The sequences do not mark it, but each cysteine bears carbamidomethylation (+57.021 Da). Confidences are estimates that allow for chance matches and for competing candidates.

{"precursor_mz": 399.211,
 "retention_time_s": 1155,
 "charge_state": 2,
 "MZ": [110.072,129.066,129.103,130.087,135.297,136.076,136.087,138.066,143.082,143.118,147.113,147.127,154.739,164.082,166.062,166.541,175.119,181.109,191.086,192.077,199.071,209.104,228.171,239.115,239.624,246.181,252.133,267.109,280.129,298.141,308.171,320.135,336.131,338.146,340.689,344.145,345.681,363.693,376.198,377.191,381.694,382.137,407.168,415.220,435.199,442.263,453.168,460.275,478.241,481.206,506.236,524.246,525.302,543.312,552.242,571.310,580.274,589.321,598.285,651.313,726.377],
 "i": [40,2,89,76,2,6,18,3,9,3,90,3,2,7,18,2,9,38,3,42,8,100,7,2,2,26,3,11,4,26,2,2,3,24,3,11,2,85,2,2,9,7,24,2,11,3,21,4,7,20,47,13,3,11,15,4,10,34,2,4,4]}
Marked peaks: 110.072 (imm. H), 129.103 (y1-H2O), 130.087 (y1-NH3), 147.113 (y1), 181.109 (a2), 209.104 (b2), 228.171 (y2-H2O), 239.115 (internal HE-CO), 246.181 (y2), 267.109 (internal HE), 320.135 (b3-H2O), 338.146 (b3), 344.145 (internal ES[Formyl]V), 363.693 (y6²⁺), 382.137 (internal HES[Formyl]), 442.263 (y4-H2O), 460.275 (y4), 481.206 (internal HES[Formyl]V), 524.246 (a5), 552.242 (b5), 571.310 (y5-H2O), 589.321 (y5), 651.313 (b6), 726.377 (y6)
Proposed peptides: {"AHES[Formyl]VVK": 0.85}
Modifications: formylation on S4
Theoretical neutral mass: 796.4079 Da
Share of listed intensity explained: 68%
Backbone bonds with an ion: 5 of 6
Organism: Homo sapiens
Measured neutral mass: 796.407 Da
Order not fixed by the main ion series: S4-V5

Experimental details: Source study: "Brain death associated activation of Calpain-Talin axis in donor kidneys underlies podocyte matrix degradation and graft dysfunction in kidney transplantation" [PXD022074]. Taxon: Homo sapiens. Digested with trypsin. Which instrument? Q Exactive HF.